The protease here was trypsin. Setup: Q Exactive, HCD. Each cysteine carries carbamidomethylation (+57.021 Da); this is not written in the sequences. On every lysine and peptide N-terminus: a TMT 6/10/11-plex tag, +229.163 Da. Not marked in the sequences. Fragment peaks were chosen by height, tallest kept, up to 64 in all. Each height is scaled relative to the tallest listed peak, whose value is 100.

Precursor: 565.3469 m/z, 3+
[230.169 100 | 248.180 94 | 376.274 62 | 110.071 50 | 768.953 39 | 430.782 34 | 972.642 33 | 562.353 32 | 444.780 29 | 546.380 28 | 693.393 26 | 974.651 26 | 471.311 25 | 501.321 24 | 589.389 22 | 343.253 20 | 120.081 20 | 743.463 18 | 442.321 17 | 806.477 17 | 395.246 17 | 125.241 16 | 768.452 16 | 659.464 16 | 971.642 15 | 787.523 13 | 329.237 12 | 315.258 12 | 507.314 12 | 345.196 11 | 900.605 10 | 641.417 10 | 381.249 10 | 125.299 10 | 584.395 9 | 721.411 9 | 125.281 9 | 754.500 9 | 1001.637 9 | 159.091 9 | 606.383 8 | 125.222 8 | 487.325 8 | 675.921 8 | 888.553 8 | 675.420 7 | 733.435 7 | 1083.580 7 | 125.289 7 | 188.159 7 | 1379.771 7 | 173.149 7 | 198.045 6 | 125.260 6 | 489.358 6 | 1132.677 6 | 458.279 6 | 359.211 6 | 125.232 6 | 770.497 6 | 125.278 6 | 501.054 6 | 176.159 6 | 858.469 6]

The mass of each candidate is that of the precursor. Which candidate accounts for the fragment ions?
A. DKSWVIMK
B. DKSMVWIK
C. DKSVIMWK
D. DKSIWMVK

DKSVIMWK, candidate C.

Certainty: almost certain, 99%
Ion assignments:
immonium W 159.091
cleaved tag 230.169
b1 345.196
y1 376.274
b3 2+ 395.246
b4 2+ 444.780
b5 2+ 501.321
y2 562.353
y7 2+ 675.420
y7 2+ isotope 675.921
y3 693.393
y4 806.477
b4 888.553
b5 1001.637
b6 1132.677